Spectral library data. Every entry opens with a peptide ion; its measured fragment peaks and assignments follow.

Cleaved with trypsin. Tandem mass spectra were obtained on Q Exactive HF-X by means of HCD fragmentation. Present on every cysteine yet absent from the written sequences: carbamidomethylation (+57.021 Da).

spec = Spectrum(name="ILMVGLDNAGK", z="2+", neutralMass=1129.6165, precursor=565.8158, peakList=[(84.045, 73), (84.081, 129, "K-NH3 immonium"), (86.097, 999, "L/I immonium"), (87.056, 42, "N immonium"), (88.040, 35, "D immonium"), (101.071, 48), (102.055, 62), (104.053, 111, "M immonium"), (110.071, 104), (120.081, 202), (129.102, 163, "y1-H2O"), (130.065, 31), (130.086, 68, "y1-NH3"), (136.075, 376), (143.118, 33, "int. GL-CO"), (147.113, 115, "y1"), (157.133, 85), (159.090, 33), (169.133, 51), (170.060, 88), (171.112, 32, "int. GL"), (173.128, 82), (175.119, 124), (183.150, 38), (185.128, 32), (197.128, 34), (199.180, 326, "a2"), (201.123, 56), (203.121, 108, "int. MV-CO"), (204.134, 49, "y2"), (215.139, 59), (217.136, 54, "int. LM-CO"), (219.149, 29), (227.175, 275, "b2"), (228.136, 32), (231.115, 46, "int. MV"), (234.144, 41), (235.144, 106), (243.134, 35), (244.165, 31), (245.130, 31, "int. LM"), (249.159, 125), (263.139, 48), (272.171, 72), (274.631, 29), (277.153, 64), (288.203, 33), (304.989, 35), (358.215, 42, "b3"), (389.213, 37, "y4"), (492.271, 30), (570.334, 45), (674.346, 195, "y7"), (701.369, 40), (754.387, 29), (773.413, 137, "y8"), (812.418, 35), (852.441, 29), (853.449, 74), (879.407, 36), (887.458, 29), (904.456, 158, "y9"), (1016.495, 50), (1017.526, 51)])
Est. probability: 0.85
Runners-up: LLMLGVDNAGK (prob. 0.15)

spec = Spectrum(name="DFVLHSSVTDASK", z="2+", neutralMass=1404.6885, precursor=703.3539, peakList=[(101.071, 109), (110.071, 468, "H immonium"), (115.789, 83), (120.081, 118, "F immonium"), (129.102, 511, "y1-H2O"), (130.086, 258, "y1-NH3"), (136.076, 474), (143.117, 111), (147.112, 497, "y1"), (170.092, 241), (171.112, 92), (175.119, 271), (197.126, 90), (201.123, 112, "int. VT"), (215.139, 311), (218.097, 256), (229.064, 120), (229.117, 102), (234.145, 311, "y2"), (235.108, 577, "a2"), (243.134, 178), (244.166, 86), (246.090, 549), (246.181, 189), (250.119, 121), (251.150, 136, "int. LH"), (263.102, 999, "b2"), (274.187, 135), (278.113, 111), (304.996, 184), (305.182, 239, "y3"), (360.133, 265), (362.170, 597, "b3"), (457.225, 173, "y9-H2O++"), (466.228, 421, "y9++"), (495.192, 94), (513.761, 114, "y10-H2O++"), (521.255, 184, "y5"), (522.769, 345, "y10++"), (523.193, 198), (572.308, 140, "y11++"), (612.314, 166, "b5"), (627.276, 107), (694.336, 188), (707.350, 227, "y7"), (711.343, 115), (712.337, 165), (768.365, 837, "b7-H2O"), (794.387, 663, "y8"), (881.443, 250), (882.441, 314), (913.453, 113), (931.447, 569, "y9"), (1031.672, 99), (1044.533, 420, "y10"), (1045.509, 281), (1048.536, 121), (1101.498, 125), (1102.525, 100), (1155.531, 108), (1158.565, 103), (1159.554, 367), (1172.543, 108), (1291.813, 88)])
Est. probability: 0.99

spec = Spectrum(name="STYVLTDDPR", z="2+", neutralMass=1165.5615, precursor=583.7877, peakList=[(84.045, 146), (84.081, 132), (86.097, 342, "L/I immonium"), (87.055, 34), (101.071, 126), (102.055, 55), (104.053, 32), (110.071, 148), (116.071, 53), (120.081, 77), (129.066, 82), (129.102, 172), (130.086, 72), (136.076, 543, "Y immonium"), (143.082, 61), (143.118, 35), (147.113, 126), (161.092, 63, "a2"), (169.134, 49), (171.077, 59, "b2-H2O"), (173.128, 52), (175.119, 117, "y1"), (186.088, 34), (189.087, 66, "b2"), (195.088, 83), (197.129, 39, "int. LT-H2O"), (201.124, 46), (215.139, 70, "int. LT"), (215.716, 147), (216.099, 49), (217.137, 61), (235.144, 112, "int. YV-CO"), (245.131, 37), (249.160, 30), (255.145, 40, "y2-NH3"), (263.139, 66, "int. YV"), (272.171, 999, "y2"), (275.172, 97), (290.161, 51), (308.172, 111), (334.140, 245, "b3-H2O"), (352.153, 105, "b3"), (388.257, 61), (391.209, 40), (423.222, 35, "a4"), (451.219, 44, "b4"), (461.248, 47), (462.248, 48), (480.258, 61), (499.270, 109), (566.306, 69), (567.291, 73), (574.336, 35), (603.271, 89, "y5"), (687.381, 62), (695.318, 43), (702.393, 90), (716.360, 203, "y6"), (774.411, 125), (815.425, 92, "y7"), (852.441, 42), (890.401, 32), (900.475, 45), (978.487, 36, "y8")])
Est. probability: 0.99